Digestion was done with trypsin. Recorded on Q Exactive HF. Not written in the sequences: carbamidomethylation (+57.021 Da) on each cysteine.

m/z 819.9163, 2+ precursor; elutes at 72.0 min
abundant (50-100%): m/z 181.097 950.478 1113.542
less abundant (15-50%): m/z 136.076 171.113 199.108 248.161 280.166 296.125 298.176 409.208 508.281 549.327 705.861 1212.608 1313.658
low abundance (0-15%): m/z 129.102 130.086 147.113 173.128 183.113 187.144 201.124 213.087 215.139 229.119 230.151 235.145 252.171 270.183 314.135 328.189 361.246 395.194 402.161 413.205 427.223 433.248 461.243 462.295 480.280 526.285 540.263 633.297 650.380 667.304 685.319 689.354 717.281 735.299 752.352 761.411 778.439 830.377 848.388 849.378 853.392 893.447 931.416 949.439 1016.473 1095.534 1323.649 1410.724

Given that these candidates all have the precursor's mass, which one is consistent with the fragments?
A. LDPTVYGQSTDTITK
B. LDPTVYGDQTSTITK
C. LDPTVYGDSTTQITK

B, i.e. LDPTVYGDQTSTITK.

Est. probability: 99%
Ions assigned:
y1 147.113
y2 248.161
y3 361.246
y4 462.295
y5 549.327
y6 650.380
y7 778.439
y8 893.447
y9 950.478
y10 1113.542
y11 1212.608
y12 1313.658
y13 1410.724
y13(2+) 705.861
b2 229.119
b4 427.223
b5 526.285
b6 689.354
y1-H2O 129.102
y1-NH3 130.086
y2-H2O 230.151
y7-NH3 761.411
y10-H2O 1095.534
b4-H2O 409.208
b5-H2O 508.281
a2 201.124
a3 298.176
int(PT-CO) 171.113
int(PT-H2O) 181.097
int(TI-CO) 187.144
int(PT) 199.108
int(DP) 213.087
int(TI) 215.139
int(DPT-H2O) 296.125
int(DPT) 314.135
int(GDQT) 402.161
int(DPTV) 413.205
int(PTVY) 461.243
imm(Y) 136.076